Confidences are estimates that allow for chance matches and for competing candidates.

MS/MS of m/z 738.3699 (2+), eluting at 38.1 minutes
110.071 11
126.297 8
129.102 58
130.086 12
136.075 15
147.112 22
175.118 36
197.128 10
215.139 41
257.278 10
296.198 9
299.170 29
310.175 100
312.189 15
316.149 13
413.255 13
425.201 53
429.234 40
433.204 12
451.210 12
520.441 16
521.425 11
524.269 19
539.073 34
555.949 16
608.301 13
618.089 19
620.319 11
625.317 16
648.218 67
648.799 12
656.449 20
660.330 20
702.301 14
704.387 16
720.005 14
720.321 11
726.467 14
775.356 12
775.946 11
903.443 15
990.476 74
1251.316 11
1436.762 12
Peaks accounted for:
175.118: y(1)
660.330: y(5)
775.356: y(6)
903.443: y(7)
990.476: y(8)
Top candidate: KDEISKDLEQDR, 0.90
Modifications: none; Molecular formula: C60H102N18O25; Monoisotopic mass: 1474.7264 Da; Bond coverage: 5 of 11; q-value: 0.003; From protein: SLC30A9 (MEDL_33499, A0A8S3SGS2); Location: 483-494; Observed mass: 1474.725 Da; Order taken from the database: K1-I4, L8-D11

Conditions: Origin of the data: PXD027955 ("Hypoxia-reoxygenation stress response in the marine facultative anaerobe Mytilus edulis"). The biological material was derived from Mytilus edulis. Sample details: material: digestive gland mitochondria; extract: phosphoprotein enrichment; treatment: normoxic control. Proteins were subjected to digestion with trypsin. Spectra were acquired on Q Exactive.